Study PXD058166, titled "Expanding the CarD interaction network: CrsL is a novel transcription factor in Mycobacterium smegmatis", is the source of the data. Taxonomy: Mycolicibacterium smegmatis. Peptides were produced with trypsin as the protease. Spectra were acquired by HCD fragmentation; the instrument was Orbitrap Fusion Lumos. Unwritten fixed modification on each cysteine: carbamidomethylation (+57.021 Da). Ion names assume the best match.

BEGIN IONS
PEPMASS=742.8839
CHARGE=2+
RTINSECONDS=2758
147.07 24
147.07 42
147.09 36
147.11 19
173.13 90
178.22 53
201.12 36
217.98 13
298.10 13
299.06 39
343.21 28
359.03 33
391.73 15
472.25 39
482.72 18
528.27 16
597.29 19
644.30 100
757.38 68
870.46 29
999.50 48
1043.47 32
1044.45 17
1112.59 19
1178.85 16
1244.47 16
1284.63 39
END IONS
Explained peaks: 343.21 = y3; 472.25 = y4; 644.30 = y6; 757.38 = y7; 870.46 = y8; 999.50 = y9; 1112.59 = y10; 1284.63 = y12; 201.12 = b2; 597.29 = b6-H2O; 173.13 = a2
Ranking: {"TVGDLELLGDEPAR": 0.99}
Mods: none
Elemental formula: C63H105N17O24
Theoretical neutral mass: 1483.7518 Da
Precursor error: +0.9 ppm
Share of listed intensity explained: 56%
Bonds covered: 8 of 13
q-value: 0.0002
Measured neutral mass: 1483.753 Da